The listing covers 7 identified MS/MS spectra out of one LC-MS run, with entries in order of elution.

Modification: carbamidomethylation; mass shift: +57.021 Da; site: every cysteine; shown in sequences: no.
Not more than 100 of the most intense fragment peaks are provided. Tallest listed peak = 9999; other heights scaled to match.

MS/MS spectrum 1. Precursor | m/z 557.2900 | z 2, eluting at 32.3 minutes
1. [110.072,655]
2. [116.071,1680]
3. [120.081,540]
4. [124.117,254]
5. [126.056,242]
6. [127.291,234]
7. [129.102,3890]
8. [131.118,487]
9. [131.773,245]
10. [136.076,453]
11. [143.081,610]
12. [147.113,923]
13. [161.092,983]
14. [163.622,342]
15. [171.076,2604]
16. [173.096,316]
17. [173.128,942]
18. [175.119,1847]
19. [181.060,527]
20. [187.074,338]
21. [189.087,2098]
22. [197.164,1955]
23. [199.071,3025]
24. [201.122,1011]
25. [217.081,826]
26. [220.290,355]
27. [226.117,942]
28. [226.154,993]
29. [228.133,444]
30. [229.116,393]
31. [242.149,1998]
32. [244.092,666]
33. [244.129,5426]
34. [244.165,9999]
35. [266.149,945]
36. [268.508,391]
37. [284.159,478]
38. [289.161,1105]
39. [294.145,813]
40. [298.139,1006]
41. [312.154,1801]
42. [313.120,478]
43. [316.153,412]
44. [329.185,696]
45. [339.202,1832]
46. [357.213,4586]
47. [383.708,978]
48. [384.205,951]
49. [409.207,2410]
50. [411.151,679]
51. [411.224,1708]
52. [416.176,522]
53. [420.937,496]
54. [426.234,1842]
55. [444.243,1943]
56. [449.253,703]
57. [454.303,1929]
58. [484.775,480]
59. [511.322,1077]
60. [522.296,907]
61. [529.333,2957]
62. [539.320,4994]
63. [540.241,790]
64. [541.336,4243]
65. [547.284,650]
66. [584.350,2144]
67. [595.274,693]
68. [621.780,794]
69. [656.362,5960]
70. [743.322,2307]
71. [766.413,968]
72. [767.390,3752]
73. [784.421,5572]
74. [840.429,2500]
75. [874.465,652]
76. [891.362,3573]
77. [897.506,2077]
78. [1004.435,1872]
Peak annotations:
ion	m/z
y2	244.165
y6	656.362
y7	784.421
y5	541.336
y1-H2O	129.102
y7-NH3	767.390
b2-H2O	199.071
a2	189.087
y8	897.506
y4	454.303
b3-H2O	312.154
y2-H2O	226.154
y7-H2O++	383.708
y7-H2O	766.413
y7-NH3++	384.205
y1	147.113
b2	217.081
y8++	449.253
int SIQ	329.185
Sequences that fit:
1. ESIQDSPLPK	90%
Error: -5.3 ppm
Backbone bonds with an ion: 7 of 9
Source protein: Tubulin-specific chaperone C (TBCC, Q15814)

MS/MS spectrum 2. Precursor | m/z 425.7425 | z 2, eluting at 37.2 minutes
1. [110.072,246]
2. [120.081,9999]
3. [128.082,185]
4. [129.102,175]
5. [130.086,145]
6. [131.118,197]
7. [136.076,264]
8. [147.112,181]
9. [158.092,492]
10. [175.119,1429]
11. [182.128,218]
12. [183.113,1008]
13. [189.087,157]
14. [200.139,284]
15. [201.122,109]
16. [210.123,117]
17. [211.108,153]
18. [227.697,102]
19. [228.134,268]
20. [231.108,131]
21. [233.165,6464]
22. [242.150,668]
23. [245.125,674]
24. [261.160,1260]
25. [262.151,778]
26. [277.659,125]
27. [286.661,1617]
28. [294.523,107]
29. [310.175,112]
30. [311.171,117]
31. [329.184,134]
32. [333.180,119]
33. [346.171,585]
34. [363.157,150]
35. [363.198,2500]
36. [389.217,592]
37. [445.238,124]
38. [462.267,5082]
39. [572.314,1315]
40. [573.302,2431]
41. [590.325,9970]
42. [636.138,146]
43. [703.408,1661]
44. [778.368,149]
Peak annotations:
ion	m/z
imm F	120.081
y5	590.325
a2	233.165
y4	462.267
y3	363.198
y5-NH3	573.302
y6	703.408
y5-H2O++	286.661
y1	175.119
b2	261.160
int VT-H2O	183.113
y2	262.151
y2-NH3	245.125
int LQ	242.150
b3	389.217
y3-NH3	346.171
y1-NH3	158.092
int QV-CO	200.139
int QV	228.134
int TS	189.087
int QVT	329.184
y4-NH3	445.238
int QVT-H2O	311.171
int VT	201.122
Sequences that fit:
1. FLQVTSR	99%
Error: -0.5 ppm
Backbone bonds with an ion: 6 of 6
Source protein: Tubulin-specific chaperone C (TBCC, Q15814)

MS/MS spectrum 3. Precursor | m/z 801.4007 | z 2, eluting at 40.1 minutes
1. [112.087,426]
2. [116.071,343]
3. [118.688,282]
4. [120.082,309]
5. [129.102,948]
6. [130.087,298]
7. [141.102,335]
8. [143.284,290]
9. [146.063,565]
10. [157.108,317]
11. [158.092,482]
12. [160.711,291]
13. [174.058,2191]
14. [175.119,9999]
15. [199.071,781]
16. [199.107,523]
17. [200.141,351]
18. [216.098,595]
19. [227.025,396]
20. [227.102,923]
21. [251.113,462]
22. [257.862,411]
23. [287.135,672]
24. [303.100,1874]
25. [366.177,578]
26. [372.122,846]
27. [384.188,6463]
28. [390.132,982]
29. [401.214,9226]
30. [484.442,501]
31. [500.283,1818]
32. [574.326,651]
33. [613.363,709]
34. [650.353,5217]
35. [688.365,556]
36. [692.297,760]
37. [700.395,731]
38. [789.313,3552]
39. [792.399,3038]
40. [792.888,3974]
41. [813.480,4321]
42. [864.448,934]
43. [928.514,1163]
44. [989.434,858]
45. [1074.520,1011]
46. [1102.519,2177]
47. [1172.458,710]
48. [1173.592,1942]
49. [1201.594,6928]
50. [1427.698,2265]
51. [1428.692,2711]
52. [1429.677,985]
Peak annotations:
ion	m/z
y1	175.119
y3	401.214
b10	1201.594
y3-NH3	384.188
y11++	650.353
y7	813.480
precursor-NH3++	792.888
b6	789.313
precursor-H2O++	792.399
b12 M+1	1428.692
b12	1427.698
b1	174.058
b9	1102.519
a10	1173.592
b2	303.100
y4	500.283
y8	928.514
a9	1074.520
b3	390.132
int PE	227.102
b8	989.434
b3-H2O	372.122
y6	700.395
y5	613.363
y2-NH3	287.135
int SQ	216.098
a1	146.063
int PE-CO	199.107
y1-NH3	158.092
imm R-NH3	112.087
y1-H2O	157.108
Sequences that fit:
1. [Acetyl]-MESQRDLSLVPER	99%
Error: -0.7 ppm
Backbone bonds with an ion: 10 of 12
Source protein: Tubulin-specific chaperone C (TBCC, Q15814)

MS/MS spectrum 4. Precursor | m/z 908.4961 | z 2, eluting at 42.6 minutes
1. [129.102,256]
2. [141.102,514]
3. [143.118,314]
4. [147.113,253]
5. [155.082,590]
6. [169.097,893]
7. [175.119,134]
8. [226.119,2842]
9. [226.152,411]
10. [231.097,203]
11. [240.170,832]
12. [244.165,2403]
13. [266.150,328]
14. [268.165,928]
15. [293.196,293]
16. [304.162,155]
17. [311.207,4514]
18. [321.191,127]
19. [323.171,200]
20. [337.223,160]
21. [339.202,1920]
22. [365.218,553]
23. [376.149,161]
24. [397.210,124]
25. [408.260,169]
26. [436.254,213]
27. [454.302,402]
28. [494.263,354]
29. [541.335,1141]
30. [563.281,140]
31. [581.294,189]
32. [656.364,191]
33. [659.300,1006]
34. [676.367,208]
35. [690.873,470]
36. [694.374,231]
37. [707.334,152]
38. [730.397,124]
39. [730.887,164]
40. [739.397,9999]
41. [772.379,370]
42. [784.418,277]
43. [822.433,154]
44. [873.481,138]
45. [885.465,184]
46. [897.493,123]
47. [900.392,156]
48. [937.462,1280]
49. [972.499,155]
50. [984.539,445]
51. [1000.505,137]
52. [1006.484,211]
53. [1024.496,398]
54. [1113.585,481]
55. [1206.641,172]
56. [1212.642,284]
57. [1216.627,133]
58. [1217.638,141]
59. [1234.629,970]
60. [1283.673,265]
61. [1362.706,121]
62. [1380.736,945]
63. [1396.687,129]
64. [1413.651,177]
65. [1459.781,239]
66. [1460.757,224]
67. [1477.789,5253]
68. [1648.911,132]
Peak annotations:
ion	m/z
y14++	739.397
y14	1477.789
a4	311.207
b3	226.119
y2	244.165
b4	339.202
y5	541.335
y13	1380.736
int PGI	268.165
b2	169.097
int PG	155.082
int PGIP	365.218
a2	141.102
y10	1113.585
y13++	690.873
y9	984.539
y4	454.302
int PPAVE	494.263
int PPA	266.150
y11	1212.642
y7	784.418
y12	1283.673
y1-H2O	129.102
y1	147.113
y14-H2O	1459.781
y14-NH3	1460.757
b5	436.254
y6	656.364
int PPAVES	581.294
a5	408.260
y14-NH3++	730.887
b4-H2O	321.191
y14-H2O++	730.397
int PAVE	397.210
y8	897.493
Sequences that fit:
1. APGIPPAVESIQDSPLPK	99%
Error: -0.1 ppm
Backbone bonds with an ion: 15 of 17
Source protein: Tubulin-specific chaperone C (TBCC, Q15814)

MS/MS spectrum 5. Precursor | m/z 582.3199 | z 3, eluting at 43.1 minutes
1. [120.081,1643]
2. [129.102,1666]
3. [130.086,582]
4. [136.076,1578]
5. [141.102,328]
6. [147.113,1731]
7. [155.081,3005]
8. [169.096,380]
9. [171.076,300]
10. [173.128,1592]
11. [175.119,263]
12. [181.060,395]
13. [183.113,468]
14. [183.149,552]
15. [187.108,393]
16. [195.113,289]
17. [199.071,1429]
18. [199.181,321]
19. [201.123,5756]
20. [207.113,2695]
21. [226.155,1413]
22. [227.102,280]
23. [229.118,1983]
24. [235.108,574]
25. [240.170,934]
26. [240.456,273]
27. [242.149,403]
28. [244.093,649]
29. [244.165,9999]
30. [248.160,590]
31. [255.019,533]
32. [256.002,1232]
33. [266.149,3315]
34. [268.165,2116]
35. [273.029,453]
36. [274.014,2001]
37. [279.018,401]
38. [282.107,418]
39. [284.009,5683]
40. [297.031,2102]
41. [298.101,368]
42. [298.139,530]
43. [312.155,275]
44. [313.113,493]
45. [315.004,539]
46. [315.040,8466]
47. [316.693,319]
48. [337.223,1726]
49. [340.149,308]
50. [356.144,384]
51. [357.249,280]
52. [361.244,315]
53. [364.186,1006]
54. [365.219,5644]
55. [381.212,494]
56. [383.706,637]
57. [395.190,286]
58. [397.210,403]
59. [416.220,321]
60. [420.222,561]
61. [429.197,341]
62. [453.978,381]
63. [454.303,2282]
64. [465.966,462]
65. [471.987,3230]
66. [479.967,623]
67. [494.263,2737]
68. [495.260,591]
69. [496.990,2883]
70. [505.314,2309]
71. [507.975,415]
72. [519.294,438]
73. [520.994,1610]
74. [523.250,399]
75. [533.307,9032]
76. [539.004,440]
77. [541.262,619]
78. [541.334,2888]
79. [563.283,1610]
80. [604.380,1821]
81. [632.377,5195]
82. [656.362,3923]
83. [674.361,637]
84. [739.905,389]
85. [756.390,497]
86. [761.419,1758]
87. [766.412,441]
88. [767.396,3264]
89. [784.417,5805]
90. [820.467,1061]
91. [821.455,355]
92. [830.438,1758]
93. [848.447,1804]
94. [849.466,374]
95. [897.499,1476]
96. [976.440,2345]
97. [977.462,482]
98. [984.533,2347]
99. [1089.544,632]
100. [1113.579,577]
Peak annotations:
ion	m/z
y2	244.165
b6	533.307
y7	784.417
int SI	201.123
b4	365.219
b7	632.377
y6	656.362
int PPA	266.149
y7-NH3	767.396
b2	155.081
y5	541.334
int PPAVE	494.263
y9	984.533
a6	505.314
y4	454.303
b3	268.165
int VE	229.118
a7	604.380
b9	848.447
b8	761.419
b9-H2O	830.438
y1	147.113
a4	337.223
y1-H2O	129.102
int SI-CO	173.128
y8	897.499
y2-H2O	226.155
a3	240.170
int QD	244.093
y7-H2O++	383.706
y1-NH3	130.086
y10	1113.579
int SI-H2O	183.113
y7-H2O	766.412
int IQ	242.149
int PAVE	397.210
int PA	169.096
int PA-CO	141.102
int PP	195.113
y3	357.249
Sequences that fit:
1. PGIPPAVESIQDSPLPK	99%
Error: -1.6 ppm
Backbone bonds with an ion: 14 of 16
Source protein: Tubulin-specific chaperone C (TBCC, Q15814)

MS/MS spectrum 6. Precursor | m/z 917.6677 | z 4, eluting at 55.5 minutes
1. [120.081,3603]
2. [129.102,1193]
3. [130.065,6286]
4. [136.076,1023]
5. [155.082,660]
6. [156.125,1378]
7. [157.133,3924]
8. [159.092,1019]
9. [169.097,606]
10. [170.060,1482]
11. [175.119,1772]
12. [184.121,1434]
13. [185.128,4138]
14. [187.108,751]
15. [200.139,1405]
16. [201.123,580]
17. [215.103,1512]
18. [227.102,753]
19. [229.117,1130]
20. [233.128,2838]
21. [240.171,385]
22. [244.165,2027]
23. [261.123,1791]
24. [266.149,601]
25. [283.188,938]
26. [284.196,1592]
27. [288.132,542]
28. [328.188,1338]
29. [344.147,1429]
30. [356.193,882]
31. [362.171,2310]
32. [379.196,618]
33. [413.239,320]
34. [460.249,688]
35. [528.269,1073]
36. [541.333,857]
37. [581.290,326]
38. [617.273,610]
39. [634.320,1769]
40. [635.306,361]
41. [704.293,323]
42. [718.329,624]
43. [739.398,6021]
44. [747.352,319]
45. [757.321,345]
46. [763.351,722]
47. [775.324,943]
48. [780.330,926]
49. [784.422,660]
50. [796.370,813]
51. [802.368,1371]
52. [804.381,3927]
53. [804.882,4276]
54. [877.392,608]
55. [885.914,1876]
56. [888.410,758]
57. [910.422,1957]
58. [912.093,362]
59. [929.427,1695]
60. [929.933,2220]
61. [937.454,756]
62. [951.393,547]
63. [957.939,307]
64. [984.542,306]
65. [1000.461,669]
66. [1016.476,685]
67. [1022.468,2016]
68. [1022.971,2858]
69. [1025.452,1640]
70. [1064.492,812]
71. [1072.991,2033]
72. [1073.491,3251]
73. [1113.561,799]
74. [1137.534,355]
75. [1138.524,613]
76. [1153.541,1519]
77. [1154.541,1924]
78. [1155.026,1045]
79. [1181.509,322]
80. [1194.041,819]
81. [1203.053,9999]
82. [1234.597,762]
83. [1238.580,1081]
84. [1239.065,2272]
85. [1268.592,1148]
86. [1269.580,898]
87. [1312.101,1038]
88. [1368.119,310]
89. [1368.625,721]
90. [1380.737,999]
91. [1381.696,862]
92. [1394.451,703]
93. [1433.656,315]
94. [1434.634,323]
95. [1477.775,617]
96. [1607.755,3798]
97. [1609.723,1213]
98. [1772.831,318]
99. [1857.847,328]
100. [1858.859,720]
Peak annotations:
ion	m/z
y20++	1203.053
y14++ M+1	804.882
y14++	804.381
y14	1607.755
imm F	120.081
y18++ M+1	1073.491
y17++ M+1	1022.971
int PYT	362.171
y16++ M+1	929.933
y18++	1072.991
y17++	1022.468
y8	910.422
y10 M+1	1154.541
y15++	885.914
y1	175.119
y6	634.320
y16++	929.427
y9	1025.452
y10	1153.541
int VED	344.147
y20+++	802.368
a1	129.102
y21++	1238.580
y22++	1312.101
imm Y	136.076
imm W	159.092
y20-H2O++	1194.041
y18-NH3++	1064.492
y7	763.351
y16 M+1	1858.859
y4	460.249
y15-NH3++	877.392
y16	1857.847
y13-NH3++	747.352
Sequences that fit:
1. [Carbamyl]-IVEDCSGIQFAPYTWSYPEIDKDFESSGLDR	99%
Error: -1.2 ppm
Backbone bonds with an ion: 15 of 30
Source protein: Tubulin-specific chaperone C (TBCC, Q15814)

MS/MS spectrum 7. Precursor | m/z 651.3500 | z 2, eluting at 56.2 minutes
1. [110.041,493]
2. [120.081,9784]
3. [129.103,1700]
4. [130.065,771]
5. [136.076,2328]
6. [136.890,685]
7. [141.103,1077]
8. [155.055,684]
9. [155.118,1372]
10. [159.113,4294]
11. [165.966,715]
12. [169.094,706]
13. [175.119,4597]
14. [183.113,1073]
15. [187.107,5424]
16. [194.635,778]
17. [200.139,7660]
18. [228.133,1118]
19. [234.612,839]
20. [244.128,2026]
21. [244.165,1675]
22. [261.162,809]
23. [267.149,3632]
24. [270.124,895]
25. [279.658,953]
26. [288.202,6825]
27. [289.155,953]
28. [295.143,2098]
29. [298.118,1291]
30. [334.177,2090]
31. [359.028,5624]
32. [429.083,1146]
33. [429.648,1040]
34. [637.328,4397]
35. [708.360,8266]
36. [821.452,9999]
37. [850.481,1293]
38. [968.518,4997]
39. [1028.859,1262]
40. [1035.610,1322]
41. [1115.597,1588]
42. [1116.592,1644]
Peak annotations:
ion	m/z
y7	821.452
imm F	120.081
y6	708.360
y2	288.202
b2	187.107
y8	968.518
y1	175.119
y5	637.328
a2	159.113
int FF-CO	267.149
imm Y	136.076
int FF	295.143
b3	334.177
y9 M+1	1116.592
y9	1115.597
int FL	261.162
Sequences that fit:
1. SVFFLAAYDLR	99%
Error: +3.0 ppm
Backbone bonds with an ion: 7 of 10
Source protein: Tubulin-specific chaperone C (TBCC, Q15814)

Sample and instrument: The material is from Homo sapiens. The fragmentation method was HCD.